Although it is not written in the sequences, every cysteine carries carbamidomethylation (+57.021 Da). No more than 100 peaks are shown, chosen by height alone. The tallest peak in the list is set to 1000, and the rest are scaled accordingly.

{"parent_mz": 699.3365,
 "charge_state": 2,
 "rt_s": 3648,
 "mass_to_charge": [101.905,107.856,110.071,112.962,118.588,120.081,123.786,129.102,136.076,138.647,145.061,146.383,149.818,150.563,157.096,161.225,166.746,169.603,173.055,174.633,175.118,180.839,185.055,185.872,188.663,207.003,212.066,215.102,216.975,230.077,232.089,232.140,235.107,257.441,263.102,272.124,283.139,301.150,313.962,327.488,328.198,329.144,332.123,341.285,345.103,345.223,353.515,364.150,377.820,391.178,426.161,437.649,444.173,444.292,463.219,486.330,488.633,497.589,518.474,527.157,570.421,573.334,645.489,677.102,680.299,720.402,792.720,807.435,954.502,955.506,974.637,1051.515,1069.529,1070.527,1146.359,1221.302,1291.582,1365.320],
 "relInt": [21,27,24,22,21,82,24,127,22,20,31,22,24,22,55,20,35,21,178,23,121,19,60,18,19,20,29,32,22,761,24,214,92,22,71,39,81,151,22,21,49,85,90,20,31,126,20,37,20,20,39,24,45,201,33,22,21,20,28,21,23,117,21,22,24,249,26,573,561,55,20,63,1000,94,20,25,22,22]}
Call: DGGVDFSFEVIGR, probability 99%
Formula: C62H92N16O21; Calculated mass: 1396.6623 Da; Error: -2.8 ppm; Intensity explained: 81%; Bond coverage: 11 of 12; Residues whose order the peaks leave open: D1-G2
What each peak is:
m/z 1069.53: y9
m/z 230.08: b3
m/z 807.44: y7
m/z 954.50: y8
m/z 720.40: y6
m/z 232.14: y2
m/z 444.29: y4
m/z 173.06: b2
m/z 301.15: a4
m/z 129.10: internal GV-CO
m/z 345.22: y3
m/z 175.12: y1
m/z 573.33: y5
m/z 1070.53: y9+i
m/z 235.11: internal FS
m/z 329.14: b4
m/z 120.08: immonium F
m/z 263.10: internal DF
m/z 1051.52: y9-H2O
m/z 955.51: y8+i
m/z 157.10: internal GV
m/z 328.20: y3-NH3
m/z 444.17: b5
m/z 272.12: internal GVD
m/z 426.16: b5-H2O
m/z 364.15: internal SFE
m/z 463.22: internal SFEV
m/z 215.10: internal VD
m/z 145.06: a2
m/z 212.07: b3-H2O

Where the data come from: The sample was taken from Homo sapiens. Sample conditions: clinical group: histologically normal; time: adult; material: liver; extract: basic reversed-phase peptide fractionation; method: basic reversed-phase fractionation, LTQ Orbitrap Velos; fraction: 10. Precursor fragmentation: HCD.